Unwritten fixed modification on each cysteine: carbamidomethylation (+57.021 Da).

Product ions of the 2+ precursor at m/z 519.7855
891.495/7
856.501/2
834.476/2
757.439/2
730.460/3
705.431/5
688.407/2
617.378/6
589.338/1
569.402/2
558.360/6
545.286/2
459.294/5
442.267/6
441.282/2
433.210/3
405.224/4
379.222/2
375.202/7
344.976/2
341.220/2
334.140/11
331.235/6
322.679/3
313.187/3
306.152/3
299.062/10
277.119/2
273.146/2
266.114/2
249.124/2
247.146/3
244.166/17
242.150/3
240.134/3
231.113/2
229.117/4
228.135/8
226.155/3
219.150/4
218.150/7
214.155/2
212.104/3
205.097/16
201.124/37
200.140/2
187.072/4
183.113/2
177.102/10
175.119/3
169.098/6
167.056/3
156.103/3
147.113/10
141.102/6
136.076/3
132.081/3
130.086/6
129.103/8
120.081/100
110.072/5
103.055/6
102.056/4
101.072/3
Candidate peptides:
1. FGEFVQLAK, probability 99%
Formula: C50H75N11O13 | Theoretical neutral mass: 1037.5546 Da | Mass error: +1.8 ppm | Bonds covered: 8 of 8 | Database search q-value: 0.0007 | Measured neutral mass: 1037.556 Da
Explained peaks:
| m/z | ion |
|---|---|
| 147.11 | y1 |
| 218.15 | y2 |
| 331.24 | y3 |
| 459.29 | y4 |
| 558.36 | y5 |
| 705.43 | y6 |
| 834.48 | y7 |
| 891.50 | y8 |
| 205.10 | b2 |
| 334.14 | b3 |
| 129.10 | y1-H2O |
| 130.09 | y1-NH3 |
| 200.14 | y2-H2O |
| 201.12 | y2-NH3 |
| 441.28 | y4-H2O |
| 442.27 | y4-NH3 |
| 688.41 | y6-NH3 |
| 177.10 | a2 |
| 187.07 | internal GE |
| 214.16 | internal QL-CO |
| 219.15 | internal FV-CO |
| 228.14 | internal VQ |
| 242.15 | internal QL |
| 247.15 | internal FV |
| 249.12 | internal EF-CO |
| 277.12 | internal EF |
| 313.19 | internal QLA |
| 341.22 | internal VQL |
| 375.20 | internal FVQ |
| 433.21 | internal GEFV |
| 101.07 | immonium Q |
| 102.06 | immonium E |
| 120.08 | immonium F |

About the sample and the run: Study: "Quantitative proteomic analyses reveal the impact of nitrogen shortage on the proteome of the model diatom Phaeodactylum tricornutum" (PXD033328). The sample is from Phaeodactylum tricornutum. Proteins were subjected to digestion with trypsin. Which instrument and fragmentation? Q Exactive HF and HCD.